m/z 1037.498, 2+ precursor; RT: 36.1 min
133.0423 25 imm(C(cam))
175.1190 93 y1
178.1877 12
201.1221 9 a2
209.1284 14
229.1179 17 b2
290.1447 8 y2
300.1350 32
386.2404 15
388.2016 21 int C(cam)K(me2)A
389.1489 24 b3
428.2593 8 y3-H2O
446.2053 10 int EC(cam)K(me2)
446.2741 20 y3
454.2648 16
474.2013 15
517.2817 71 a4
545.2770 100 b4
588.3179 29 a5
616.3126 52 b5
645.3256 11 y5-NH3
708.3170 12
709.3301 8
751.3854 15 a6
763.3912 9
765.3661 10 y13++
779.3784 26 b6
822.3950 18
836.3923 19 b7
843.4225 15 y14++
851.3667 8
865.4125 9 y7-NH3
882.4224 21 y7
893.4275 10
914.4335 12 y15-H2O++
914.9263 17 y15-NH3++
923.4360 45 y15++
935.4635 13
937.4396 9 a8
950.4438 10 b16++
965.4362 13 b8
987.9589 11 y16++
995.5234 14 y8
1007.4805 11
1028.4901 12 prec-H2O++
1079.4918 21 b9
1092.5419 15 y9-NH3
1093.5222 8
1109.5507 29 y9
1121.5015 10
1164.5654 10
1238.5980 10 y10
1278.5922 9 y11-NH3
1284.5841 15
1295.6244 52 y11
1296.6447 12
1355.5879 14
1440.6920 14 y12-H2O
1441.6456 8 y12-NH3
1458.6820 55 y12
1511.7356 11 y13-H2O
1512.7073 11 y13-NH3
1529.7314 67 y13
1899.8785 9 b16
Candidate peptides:
#1 VEC(cam)K(me2)AYGENIGYSEK(me2)DR (0.90)
Mods: carbamidomethylation on C3, dimethylation on K4 and dimethylation on K15 | Formula: C89H140N24O31S | Calculated mass: 2072.9837 Da | Explained intensity: 80% | Backbone bonds with an ion: 13 of 16 | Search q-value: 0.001 | Observed mass: 2072.981 Da | Order not fixed by the main ion series: G11-E14

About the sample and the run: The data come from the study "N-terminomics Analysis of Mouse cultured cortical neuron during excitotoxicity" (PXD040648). Material from Mus musculus was analysed. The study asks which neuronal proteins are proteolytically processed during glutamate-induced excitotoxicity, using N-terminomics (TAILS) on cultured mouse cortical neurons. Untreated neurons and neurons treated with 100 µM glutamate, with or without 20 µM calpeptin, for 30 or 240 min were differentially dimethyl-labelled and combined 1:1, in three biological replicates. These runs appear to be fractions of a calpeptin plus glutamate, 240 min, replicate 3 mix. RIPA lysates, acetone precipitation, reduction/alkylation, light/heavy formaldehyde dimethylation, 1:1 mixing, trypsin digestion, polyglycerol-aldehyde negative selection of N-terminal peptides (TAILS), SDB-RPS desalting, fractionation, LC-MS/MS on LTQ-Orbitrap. Experimental condition: strain: C57BL/6; material: primary cortical neurons (embryonic, 7 days in vitro); medium: neurobasal medium with B27; extract: N-terminal peptide enrichment (TAILS); fraction: fraction 2. Protein cleavage by trypsin. The instrument in this experiment was LTQ Orbitrap; ions were fragmented by HCD.